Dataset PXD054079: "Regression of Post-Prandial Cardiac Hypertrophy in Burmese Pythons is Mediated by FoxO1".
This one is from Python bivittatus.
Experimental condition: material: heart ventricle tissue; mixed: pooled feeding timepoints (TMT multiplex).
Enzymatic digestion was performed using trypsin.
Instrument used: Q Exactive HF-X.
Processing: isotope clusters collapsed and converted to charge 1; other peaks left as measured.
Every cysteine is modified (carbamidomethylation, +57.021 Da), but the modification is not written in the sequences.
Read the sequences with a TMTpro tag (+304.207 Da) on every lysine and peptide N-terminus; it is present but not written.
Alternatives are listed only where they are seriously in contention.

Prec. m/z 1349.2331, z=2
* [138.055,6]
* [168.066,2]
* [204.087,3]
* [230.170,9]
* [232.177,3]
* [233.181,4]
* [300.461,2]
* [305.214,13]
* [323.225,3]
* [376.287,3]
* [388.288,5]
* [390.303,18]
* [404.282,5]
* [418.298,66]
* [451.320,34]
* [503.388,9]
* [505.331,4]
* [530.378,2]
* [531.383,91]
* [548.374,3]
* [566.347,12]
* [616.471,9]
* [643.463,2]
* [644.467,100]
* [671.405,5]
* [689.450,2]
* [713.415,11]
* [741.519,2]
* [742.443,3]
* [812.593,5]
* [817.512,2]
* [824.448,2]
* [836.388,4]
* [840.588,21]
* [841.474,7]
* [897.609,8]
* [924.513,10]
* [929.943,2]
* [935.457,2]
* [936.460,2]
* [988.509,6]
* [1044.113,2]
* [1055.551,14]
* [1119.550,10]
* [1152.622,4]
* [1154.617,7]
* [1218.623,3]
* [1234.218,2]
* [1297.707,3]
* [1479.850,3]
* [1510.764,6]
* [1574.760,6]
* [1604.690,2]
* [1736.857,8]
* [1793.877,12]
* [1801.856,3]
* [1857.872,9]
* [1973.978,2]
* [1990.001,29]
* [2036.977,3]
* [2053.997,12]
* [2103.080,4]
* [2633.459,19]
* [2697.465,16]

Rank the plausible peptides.
LILPVGPEGGNQVMM[Oxidation]QFDK
Estimated confidence: very likely

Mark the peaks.
b3 644.467, b2 531.383, b1 418.298, y1 451.320, y16-CH4SO 1990.001, b5 840.588, a1 390.303, precursor 2697.465, y6-CH4SO 1055.551, intact tag 305.214, y2 566.347, y16 2053.997, y14-CH4SO 1793.877, y3 713.415, y6 1119.550, y5-CH4SO 924.513, a2 503.388, a3 616.471, y14 1857.872, b6 897.609, y13-CH4SO 1736.857, y4 841.474, y7-CH4SO 1154.617, y11-CH4SO 1510.764, y5 988.509, y11 1574.760, a5 812.593, y17-CH4SO 2103.080, y7 1218.623, y16-NH3 2036.977, b12 1479.850, b4 741.519, y4-NH3 824.448

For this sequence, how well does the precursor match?
Calculated m/z: 1349.2336; error: -0.4 ppm.

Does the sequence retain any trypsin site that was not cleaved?
No missed cleavages.

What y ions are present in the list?
y1, y2, y3, y4, y5, y6, y7, y11, y14 and y16.